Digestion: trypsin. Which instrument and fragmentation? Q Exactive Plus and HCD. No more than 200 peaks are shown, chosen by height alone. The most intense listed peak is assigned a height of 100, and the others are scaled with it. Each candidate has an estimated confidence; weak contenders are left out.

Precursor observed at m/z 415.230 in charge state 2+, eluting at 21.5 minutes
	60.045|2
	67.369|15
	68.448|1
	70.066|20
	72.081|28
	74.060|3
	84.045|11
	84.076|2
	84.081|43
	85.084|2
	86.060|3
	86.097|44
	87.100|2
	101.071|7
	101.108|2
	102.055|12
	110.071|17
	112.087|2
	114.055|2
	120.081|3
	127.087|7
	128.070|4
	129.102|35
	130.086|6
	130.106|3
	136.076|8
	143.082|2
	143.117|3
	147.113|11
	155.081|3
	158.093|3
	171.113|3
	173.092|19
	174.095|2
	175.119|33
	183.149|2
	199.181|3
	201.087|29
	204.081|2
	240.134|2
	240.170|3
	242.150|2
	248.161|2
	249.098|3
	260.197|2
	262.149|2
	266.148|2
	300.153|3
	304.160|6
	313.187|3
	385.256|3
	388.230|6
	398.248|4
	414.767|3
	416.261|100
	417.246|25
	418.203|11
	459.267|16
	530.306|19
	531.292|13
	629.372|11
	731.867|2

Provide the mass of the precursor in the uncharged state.
828.445 Da, from (m/z − 1.00728) × 2.

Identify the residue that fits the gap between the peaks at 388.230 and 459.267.
Gap: 71.037 | Match: alanine (A) | Residue mass: 71.037

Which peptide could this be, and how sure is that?
- AEVAAAAAR: 99%

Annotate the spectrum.
* 72.081 = immonium V
* 84.045 = immonium E-H2O
* 102.055 = immonium E
* 112.087 = immonium R-NH3
* 158.093 = y1-NH3
* 173.092 = a2
* 174.095 = a2 M+1
* 175.119 = y1
* 201.087 = b2
* 242.150 = internal-VAA
* 300.153 = b3
* 313.187 = internal-VAAA
* 388.230 = y4
* 459.267 = y5
* 530.306 = y6
* 629.372 = y7

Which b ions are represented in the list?
b2 and b3.

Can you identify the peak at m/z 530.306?
The peak at m/z 530.306 is the ion y6, which here means the last 6 residues (AAAAAR), charge 1+.

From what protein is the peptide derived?
Ubiquitin-like modifier-activating enzyme 7 (UBA7, P41226), residues 493 to 501.